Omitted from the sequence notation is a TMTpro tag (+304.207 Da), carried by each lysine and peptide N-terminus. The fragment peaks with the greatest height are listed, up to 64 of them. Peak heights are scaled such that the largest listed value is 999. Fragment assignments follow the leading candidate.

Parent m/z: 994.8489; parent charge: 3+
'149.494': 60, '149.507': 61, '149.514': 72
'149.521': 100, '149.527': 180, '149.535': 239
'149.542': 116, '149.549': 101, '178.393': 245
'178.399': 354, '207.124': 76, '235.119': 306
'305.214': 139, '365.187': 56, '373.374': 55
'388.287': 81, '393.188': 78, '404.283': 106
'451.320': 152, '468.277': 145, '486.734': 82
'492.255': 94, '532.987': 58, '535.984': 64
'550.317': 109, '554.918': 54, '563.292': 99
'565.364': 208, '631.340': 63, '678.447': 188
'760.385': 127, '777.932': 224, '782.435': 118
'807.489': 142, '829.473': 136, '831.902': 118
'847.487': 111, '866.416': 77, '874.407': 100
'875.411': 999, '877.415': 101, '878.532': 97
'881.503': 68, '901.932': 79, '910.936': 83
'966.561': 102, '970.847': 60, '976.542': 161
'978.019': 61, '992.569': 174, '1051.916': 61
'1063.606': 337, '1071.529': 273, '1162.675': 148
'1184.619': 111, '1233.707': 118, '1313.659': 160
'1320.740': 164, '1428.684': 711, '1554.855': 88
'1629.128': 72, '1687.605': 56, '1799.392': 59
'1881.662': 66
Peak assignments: 451.320 (y1 +K), 565.364 (y2 +N), 678.447 (y3 +L), 807.489 (y4 +E), 878.532 (y5 +A), 992.569 (y6 +N), 1063.606 (y7 +A), 1162.675 (y8 +V), 1233.707 (y9 +A), 1320.740 (y10 +S), 1554.855 (y12 +PH), 777.932 (y12++), 468.277 (b1 +Y), 631.340 (b2 +Y), 760.385 (b3 +E), 875.411 (b4 +D), 1071.529 (b6 +PV), 1184.619 (b7 +L), 1313.659 (b8 +E), 1428.684 (b9 +D), 831.902 (b11++ +PH), 910.936 (b13++ +SA), 866.416 (b12-H2O++), 901.932 (b13-H2O++), 207.124 (internal PH-CO), 235.119 (internal PH), 393.188 (internal PHSA), 492.255 (internal PHSAV), 563.292 (internal PHSAVA), 305.214 (tag ion)
Rank 1: YYEDPVLEDPHSAVANAELNK
Posterior probability: 0.99
Modifications: only the fixed ones
Elemental formula: C121[13C]14H206N28[15N]4O43
Error: -0.6 ppm
Explained intensity: 62%
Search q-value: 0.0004
Protein: Uncharacterized protein YER034W (YER034W, P40022)
Location: 64-84
Neutral mass: 2981.525 Da
Order not shown by the fragments: P5-V6, P10-H11

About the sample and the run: Source species: Saccharomyces cerevisiae. Protein cleavage by trypsin. Method used for fragmentation: HCD.